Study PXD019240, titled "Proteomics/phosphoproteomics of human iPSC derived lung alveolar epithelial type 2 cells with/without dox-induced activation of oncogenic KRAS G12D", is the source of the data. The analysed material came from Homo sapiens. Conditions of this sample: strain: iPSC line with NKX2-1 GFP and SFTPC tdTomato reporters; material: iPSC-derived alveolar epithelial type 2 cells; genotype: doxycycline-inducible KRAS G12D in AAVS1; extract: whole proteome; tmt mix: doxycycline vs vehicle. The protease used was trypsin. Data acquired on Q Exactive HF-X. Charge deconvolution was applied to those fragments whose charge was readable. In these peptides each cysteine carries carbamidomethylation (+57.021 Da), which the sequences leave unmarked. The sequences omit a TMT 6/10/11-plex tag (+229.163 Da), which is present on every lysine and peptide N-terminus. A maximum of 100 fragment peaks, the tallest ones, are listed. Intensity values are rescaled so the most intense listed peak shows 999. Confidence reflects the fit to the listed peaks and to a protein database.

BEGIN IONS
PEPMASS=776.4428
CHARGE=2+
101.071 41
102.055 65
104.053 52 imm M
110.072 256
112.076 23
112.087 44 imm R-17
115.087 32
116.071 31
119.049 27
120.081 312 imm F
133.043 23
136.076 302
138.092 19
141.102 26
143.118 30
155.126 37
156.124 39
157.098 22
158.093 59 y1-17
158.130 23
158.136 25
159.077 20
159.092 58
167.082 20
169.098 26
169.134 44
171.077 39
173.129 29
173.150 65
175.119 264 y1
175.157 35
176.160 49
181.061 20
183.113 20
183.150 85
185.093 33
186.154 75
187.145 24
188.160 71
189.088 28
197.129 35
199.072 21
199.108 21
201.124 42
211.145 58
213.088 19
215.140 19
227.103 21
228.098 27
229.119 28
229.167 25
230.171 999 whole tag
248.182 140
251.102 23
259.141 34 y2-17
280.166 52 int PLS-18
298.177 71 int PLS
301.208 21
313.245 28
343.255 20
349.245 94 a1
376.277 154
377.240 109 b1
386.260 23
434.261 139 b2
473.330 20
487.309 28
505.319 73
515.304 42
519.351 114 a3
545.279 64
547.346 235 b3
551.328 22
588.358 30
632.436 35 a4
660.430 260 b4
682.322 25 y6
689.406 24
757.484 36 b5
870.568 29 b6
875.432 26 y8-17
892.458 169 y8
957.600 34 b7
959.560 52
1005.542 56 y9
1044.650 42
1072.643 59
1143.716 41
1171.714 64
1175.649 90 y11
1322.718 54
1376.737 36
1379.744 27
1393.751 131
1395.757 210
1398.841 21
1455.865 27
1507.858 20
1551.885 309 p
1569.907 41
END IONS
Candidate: FGLLPLSMTSTR - 99%
Mods: only the fixed ones
Chemical formula: C67[13C]4H119N16[15N]O19S
Theoretical neutral mass: 1550.8693 Da
Error: +1.1 ppm
Explained intensity: 50%
Backbone bonds with an ion: 8 of 11
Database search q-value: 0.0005
Protein match: Conserved oligomeric Golgi complex subunit 1 (COG1, Q8WTW3)
Species: Homo sapiens
Residues the ladder does not order: M8-T11